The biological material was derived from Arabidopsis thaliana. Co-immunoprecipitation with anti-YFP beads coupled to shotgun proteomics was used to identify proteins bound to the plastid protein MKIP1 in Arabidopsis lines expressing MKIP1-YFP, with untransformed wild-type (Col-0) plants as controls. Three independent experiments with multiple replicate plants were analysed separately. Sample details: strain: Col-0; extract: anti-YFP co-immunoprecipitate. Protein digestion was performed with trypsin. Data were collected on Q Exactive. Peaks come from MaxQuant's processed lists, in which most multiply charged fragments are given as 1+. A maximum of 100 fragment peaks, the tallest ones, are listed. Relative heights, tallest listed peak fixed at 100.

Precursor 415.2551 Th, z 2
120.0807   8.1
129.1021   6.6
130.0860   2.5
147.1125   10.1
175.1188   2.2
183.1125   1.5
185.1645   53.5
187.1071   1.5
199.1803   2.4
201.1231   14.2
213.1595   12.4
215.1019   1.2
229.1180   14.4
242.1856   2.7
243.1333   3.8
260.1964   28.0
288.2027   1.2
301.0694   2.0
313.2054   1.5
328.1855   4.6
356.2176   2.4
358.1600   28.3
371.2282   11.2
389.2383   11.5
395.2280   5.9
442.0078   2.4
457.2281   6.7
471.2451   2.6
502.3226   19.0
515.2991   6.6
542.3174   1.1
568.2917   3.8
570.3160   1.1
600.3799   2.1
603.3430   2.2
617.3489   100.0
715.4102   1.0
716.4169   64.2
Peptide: IVDIELK, 99%
Calculated mass: 828.4957 Da | Cleavages seen: 6 of 6 | Precursor neutral mass: 828.496 Da | Residues whose order the peaks leave open: none
Explained peaks:
mz,ion
129.1021,y1-H2O+
130.0860,y1-NH3+
147.1125,y1+
185.1645,a2+
187.1071,internal VD-CO
201.1231,internal DI-CO
213.1595,b2+
215.1019,internal VD
229.1180,internal DI
242.1856,y2-H2O+
243.1333,internal IE
260.1964,y2+
328.1855,b3+
356.2176,internal IEL
358.1600,internal DIE
371.2282,y3-H2O+
389.2383,y3+
457.2281,internal VDIE
471.2451,internal DIEL
502.3226,y4+
542.3174,a5+
570.3160,b5+
617.3489,y5+
716.4169,y6+